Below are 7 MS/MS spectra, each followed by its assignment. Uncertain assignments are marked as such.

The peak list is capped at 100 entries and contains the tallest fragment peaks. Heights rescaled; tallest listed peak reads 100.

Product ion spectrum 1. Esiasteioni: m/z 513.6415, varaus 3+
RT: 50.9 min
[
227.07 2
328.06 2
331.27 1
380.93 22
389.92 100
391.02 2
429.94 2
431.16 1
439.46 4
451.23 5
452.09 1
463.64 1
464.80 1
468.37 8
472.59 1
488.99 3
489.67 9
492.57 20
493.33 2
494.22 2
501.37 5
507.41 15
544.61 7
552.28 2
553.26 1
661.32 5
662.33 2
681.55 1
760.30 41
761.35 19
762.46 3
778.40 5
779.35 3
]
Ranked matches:
  [TMTpro]-NIEVPETK[TMTpro] selected as M+1: 0.99
Formula: C56[13C]14H118N12[15N]4O21
Matched intensity: 75%
Annotation: y(4)++ at 389.92, b(4) at 760.30, b(4)++ or y(4)-H2O++ at 380.93, b(4) M+1 at 761.35, precursor-H2O+++ at 507.41, y(4) at 778.40, y(1) at 451.23, b(3) at 661.32, y(5)++ at 439.46, y(4) M+1 at 779.35, y(2) at 552.28, b(3) M+1 at 662.33, y(1) M+1 at 452.09

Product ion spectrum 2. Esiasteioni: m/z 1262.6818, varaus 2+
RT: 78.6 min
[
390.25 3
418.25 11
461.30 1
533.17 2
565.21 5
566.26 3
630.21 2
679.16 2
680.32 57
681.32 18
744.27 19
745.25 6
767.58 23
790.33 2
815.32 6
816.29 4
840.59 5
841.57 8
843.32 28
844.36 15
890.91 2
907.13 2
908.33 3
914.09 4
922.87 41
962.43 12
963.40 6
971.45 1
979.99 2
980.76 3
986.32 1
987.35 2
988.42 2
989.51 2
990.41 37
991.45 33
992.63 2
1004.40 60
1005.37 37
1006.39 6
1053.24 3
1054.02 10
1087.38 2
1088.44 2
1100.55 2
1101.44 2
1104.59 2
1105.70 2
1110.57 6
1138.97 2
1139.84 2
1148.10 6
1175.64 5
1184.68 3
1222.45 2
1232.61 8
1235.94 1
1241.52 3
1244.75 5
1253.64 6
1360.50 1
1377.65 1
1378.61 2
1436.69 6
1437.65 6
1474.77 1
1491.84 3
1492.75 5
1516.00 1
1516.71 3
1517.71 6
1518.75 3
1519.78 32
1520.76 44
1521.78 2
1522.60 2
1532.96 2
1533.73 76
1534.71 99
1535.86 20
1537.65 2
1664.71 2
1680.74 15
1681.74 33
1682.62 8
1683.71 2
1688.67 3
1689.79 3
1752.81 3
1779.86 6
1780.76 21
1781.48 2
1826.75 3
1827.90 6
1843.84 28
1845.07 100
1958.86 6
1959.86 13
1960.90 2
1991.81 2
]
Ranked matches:
  [TMTpro]-LFDYFPK[TMTpro]PYPN[Deamidated]SEAAR: 0.80
  [TMTpro]-LFDYFPK[TMTpro]PYPNSEAAR selected as M+1: 0.10
Either deamidation, or the instrument picked a heavier isotope.
Annotation, assuming the first: y(13) at 1845.07, y(11) at 1534.71, b(3) at 680.32, y(13)++ at 922.87, y(9) at 1005.37, b(5) at 990.41, y(12) at 1681.74, b(7) at 1519.78, b(4) at 843.32, y(11)++ at 767.58, y(11) M+1 at 1535.86, b(3) M+1 at 681.32, b(4) M+1 at 844.36, y(14) at 1959.86, a(5) at 962.43, b(1) at 418.25, y(15)++ at 1054.02, y(12) M+1 at 1682.62, y(12)++ at 841.57, y(9) M+1 at 1006.39, y(13)-NH3 at 1827.90, a(4) at 815.32, precursor-H2O++ at 1253.64, y(7) at 745.25, b(9) at 1779.86, y(11)-NH3 at 1517.71, b(2) at 565.21, a(1) at 390.25, a(7) at 1491.84, y(11)-H2O at 1516.71, y(8) at 908.33, y(11)-NH3 M+1 at 1518.75, y(13)-H2O at 1826.75, b(6) at 1087.38, y(5) at 533.17, y(14) M+1 at 1960.90, y(9)-H2O at 987.35, b(6) M+1 at 1088.44

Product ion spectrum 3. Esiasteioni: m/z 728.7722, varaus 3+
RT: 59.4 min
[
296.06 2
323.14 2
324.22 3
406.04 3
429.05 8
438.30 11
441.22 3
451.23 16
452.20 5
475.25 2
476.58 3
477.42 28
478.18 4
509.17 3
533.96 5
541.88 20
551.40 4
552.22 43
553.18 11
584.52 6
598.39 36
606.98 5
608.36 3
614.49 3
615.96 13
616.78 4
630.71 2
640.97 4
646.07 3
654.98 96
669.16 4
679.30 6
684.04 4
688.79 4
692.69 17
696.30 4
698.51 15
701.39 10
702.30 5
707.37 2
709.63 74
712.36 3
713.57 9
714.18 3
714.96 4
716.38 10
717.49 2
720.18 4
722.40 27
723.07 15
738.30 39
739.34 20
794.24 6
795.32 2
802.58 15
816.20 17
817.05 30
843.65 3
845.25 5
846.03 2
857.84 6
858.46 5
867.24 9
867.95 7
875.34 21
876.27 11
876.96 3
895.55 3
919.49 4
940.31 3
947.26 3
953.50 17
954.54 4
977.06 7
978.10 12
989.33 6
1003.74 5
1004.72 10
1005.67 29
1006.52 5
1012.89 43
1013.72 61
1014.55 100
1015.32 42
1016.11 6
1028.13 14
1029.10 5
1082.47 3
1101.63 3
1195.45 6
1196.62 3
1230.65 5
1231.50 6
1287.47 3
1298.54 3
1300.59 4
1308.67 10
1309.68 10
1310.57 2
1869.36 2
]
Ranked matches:
  [TMTpro]-TK[TMTpro]DELLHWTK[TMTpro] selected as M+1: 0.99
Formula: C82[13C]21H166N18[15N]6O26
Matched intensity: 41%
Annotation: b(6)++ at 654.98, y(2) at 552.22, y(3) at 738.30, b(5)++ at 598.39, b(3)++ at 477.42, precursor-H2O+++ at 722.40, y(4) at 875.34, b(4)++ at 541.88, y(3) M+1 at 739.34, b(3) at 953.50, b(8)++ at 816.20, y(1) at 451.23, y(7)++ at 615.96, y(4) M+1 at 876.27, y(4)++ at 438.30, y(2) M+1 at 553.18, b(6) at 1308.67, b(6) M+1 at 1309.68, b(9)++ at 867.24, b(5) at 1195.45, y(1) M+1 at 452.20, y(7) at 1230.65, y(6)++ at 551.40, b(3) M+1 at 954.54, y(6) at 1101.63, b(5) M+1 at 1196.62, b(4) at 1082.47, b(1) at 406.04

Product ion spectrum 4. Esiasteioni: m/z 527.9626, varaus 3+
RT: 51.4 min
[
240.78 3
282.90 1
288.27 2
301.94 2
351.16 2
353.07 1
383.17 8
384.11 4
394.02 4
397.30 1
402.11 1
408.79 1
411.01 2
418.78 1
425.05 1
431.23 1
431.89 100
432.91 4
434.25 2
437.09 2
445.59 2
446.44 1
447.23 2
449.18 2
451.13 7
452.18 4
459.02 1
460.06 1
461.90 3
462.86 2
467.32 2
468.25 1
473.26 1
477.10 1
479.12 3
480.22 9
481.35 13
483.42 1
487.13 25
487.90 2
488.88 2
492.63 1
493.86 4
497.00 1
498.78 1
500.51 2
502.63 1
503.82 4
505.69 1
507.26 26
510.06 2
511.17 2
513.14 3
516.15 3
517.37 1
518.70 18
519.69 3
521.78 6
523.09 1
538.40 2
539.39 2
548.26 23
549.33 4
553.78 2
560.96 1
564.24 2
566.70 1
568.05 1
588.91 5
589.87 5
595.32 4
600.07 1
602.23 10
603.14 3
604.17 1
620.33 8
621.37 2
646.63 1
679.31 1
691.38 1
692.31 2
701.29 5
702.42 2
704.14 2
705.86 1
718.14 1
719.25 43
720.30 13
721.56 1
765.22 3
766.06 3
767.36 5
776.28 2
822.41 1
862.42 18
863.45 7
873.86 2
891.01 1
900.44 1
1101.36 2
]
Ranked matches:
  [TMTpro]-EVSVPGLDPAHR selected as M+1: 0.99
Formula: C63[13C]7H114N18[15N]2O21
Matched intensity: 49%
Annotation: y(8)++ at 431.89, b(4) at 719.25, y(8) at 862.42, b(4) M+1 at 720.30, y(9)++ at 481.35, b(3)-H2O at 602.23, y(4) at 480.22, y(3) at 383.17, b(3) at 620.33, y(8) M+1 at 863.45, b(4)-H2O at 701.29, b(7)++ at 493.86, y(5) at 595.32, b(3)-H2O M+1 at 603.14, b(4)-H2O M+1 at 702.42, b(3) M+1 at 621.37

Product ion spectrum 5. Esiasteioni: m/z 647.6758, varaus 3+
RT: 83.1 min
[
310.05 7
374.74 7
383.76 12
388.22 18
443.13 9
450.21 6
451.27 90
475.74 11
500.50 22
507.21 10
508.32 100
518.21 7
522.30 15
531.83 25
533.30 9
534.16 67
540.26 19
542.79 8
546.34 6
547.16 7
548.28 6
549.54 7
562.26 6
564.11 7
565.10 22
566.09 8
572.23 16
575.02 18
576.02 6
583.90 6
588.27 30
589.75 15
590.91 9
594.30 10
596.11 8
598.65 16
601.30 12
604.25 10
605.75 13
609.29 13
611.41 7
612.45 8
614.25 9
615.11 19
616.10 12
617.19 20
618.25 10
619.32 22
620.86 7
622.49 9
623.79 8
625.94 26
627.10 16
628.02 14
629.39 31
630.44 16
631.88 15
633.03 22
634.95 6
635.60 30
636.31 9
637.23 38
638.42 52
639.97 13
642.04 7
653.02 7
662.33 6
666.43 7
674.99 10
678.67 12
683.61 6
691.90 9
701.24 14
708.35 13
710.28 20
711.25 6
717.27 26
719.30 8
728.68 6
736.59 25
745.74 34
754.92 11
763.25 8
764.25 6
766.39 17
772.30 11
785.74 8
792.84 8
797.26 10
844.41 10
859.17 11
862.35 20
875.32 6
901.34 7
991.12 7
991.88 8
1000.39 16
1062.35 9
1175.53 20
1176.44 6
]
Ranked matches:
  LQDFASTVEALEEGK[TMTpro]: 0.99
Formula: C79[13C]7H138N18[15N]2O30
Matched intensity: 32%
Annotation: y(2) at 508.32, y(1) at 451.27, y(3) at 637.23, b(14)++ at 745.74, b(11)++ at 588.27, b(13)++ at 717.27, y(3)-H2O at 619.32, b(8) at 862.35, b(11) at 1175.53, y(7)++ at 540.26, y(4) at 766.39, y(8)++ at 589.75, y(6)++ at 475.74, b(8)-H2O at 844.41, y(11)++ at 719.30, b(7) at 763.25, y(12)++ at 792.84, b(11) M+1 at 1176.44, b(6) at 662.33

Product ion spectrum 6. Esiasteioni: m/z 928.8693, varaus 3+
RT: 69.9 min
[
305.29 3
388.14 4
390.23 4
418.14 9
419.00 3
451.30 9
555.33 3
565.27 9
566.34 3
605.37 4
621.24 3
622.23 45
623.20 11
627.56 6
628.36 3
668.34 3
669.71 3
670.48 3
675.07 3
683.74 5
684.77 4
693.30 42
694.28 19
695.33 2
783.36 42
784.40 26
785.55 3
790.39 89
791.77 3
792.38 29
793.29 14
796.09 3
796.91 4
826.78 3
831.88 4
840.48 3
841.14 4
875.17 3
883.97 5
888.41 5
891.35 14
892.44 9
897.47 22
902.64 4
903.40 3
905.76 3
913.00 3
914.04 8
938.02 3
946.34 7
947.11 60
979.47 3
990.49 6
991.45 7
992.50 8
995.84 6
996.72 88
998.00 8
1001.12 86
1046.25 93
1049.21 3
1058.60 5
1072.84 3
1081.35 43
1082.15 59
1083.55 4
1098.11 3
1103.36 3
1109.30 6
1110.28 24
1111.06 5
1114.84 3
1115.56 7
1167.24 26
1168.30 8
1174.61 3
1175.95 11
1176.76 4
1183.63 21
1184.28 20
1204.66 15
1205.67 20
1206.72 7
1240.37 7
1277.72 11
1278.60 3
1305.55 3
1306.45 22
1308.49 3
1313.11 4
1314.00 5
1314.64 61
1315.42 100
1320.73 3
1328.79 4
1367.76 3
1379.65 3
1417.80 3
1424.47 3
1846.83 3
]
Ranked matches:
  [TMTpro]-IHLDC[Carbamidomethyl]PGRIPDTIVVVAGN[Deamidated]K[TMTpro] selected as M+1: 0.80
  [TMTpro]-IHLDC[Carbamidomethyl]PGRIPDTIVVVAGNK[TMTpro] selected as M+2: 0.10
Either deamidation, or the instrument picked a heavier isotope.
Annotation, assuming the first: b(11)++ at 790.39, y(16)++ at 1001.12, b(17)++ at 1081.35, b(4) at 783.36, b(4) M+1 at 784.40, b(19)++ at 1167.24, b(13)++ at 897.47, y(19)++ at 1183.63, y(9) at 1205.67, b(1) at 418.14, y(1) at 451.30, y(16)-NH3++ or y(16)-H2O++ at 992.50, b(14)++ at 946.34, y(7) at 991.45, y(9) M+1 at 1206.72, y(17)++ at 1058.60, a(1) at 390.23, y(11) at 1417.80, y(10) at 1320.73, b(2) at 555.33, b(3) at 668.34, b(12)++ at 840.48, b(1) M+1 at 419.00

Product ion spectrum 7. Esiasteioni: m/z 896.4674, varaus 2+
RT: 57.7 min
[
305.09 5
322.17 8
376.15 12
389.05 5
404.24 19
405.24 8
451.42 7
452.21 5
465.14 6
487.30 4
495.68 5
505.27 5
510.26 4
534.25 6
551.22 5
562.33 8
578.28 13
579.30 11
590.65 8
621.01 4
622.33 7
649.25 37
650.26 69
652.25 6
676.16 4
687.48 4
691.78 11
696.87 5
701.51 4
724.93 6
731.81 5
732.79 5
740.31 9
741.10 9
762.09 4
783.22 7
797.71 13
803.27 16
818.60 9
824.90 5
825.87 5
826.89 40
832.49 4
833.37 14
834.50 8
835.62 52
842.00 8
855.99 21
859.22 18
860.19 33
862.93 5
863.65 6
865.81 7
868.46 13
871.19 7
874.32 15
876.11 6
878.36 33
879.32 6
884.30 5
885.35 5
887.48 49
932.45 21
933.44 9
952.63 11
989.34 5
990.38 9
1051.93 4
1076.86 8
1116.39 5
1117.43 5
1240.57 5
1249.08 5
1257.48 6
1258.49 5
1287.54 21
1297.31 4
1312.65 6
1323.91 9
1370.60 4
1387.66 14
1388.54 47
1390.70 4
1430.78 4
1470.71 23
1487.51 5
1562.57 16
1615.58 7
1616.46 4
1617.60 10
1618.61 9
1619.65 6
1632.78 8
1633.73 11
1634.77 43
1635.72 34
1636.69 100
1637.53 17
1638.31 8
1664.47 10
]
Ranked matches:
  [TMTpro]-VTGLQEGSTYEFR selected as M+1: 0.90
Formula: C73[13C]7H124N18[15N]2O26
Matched intensity: 14%
Annotation: b(6) at 932.45, b(1) at 404.24, y(7) at 859.22, b(5) at 803.27, y(12) at 1387.66, a(1) at 376.15, b(6) M+1 at 933.44, y(2) at 322.17, b(3) at 562.33, b(1) M+1 at 405.24, a(3) at 534.25, a(10) at 1312.65, b(7) at 989.34, y(2)-NH3 at 305.09, y(9) at 1116.39, b(2) at 505.27, b(2)-H2O at 487.30, y(12)-NH3 at 1370.60

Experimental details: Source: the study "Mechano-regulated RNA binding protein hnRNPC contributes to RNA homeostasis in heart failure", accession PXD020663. This sample is of Homo sapiens origin. Digestion was done with trypsin. MS2 spectra: CID, acquired on Orbitrap Fusion Lumos. The fragment scans are low resolution (about ±0.5 m/z).